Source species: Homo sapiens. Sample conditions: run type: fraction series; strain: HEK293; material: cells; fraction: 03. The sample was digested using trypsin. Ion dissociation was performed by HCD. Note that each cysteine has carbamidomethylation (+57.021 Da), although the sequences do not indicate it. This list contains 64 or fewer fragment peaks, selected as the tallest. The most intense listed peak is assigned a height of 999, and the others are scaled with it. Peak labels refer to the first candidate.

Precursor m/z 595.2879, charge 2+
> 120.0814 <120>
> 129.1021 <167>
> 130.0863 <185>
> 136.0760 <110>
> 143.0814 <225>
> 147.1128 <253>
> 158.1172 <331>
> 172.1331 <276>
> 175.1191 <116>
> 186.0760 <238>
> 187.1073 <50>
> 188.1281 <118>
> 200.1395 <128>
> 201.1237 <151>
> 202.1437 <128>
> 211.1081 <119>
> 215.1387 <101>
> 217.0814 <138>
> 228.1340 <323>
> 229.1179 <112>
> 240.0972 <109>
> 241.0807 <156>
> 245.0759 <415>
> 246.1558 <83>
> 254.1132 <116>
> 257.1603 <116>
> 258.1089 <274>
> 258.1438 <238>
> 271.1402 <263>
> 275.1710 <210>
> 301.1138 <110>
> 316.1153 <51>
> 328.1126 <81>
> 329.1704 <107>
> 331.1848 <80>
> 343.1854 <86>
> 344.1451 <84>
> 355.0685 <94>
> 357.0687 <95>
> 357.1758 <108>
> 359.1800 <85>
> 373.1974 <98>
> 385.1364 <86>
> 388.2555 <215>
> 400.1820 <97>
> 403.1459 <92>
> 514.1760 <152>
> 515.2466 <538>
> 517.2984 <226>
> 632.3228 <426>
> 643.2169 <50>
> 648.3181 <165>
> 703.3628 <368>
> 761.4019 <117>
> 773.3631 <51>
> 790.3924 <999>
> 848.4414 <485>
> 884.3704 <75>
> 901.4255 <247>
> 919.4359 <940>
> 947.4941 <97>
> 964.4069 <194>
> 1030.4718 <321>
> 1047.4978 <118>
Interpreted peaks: 790.39: y7+, 919.44: y8+, 515.25: y9-H2O++, 632.32: y5+, 245.08: internal DE, 703.36: y6+, 1030.47: y9-NH3+, 258.11: internal QE, 271.14: b2+, 147.11: y1+, 901.43: y8-H2O+, 258.14: y2-NH3+, 517.30: y4+, 143.08: b1+, 388.26: y3+, 275.17: y2+, 130.09: y1-NH3+, 129.10: y1-H2O+, 217.08: internal ES, 1047.50: y9+, 254.11: b2-NH3+, 257.16: y2-H2O+, 240.10: internal QE-H2O, 400.18: b3+, 403.15: internal ESAD, 316.12: internal ADE, 773.36: y7-NH3+
What it could be:
1) (carb)-VQESADELQK, 99%
Chemical formula: C48H80N14O21 | Backbone bonds with an ion: 9 of 9 | Protein match: ADP-ribosylation factor 5 (ARF5, P84085) | Residues: 100-109 | Measured neutral mass: 1188.561 Da | Order taken from the database: none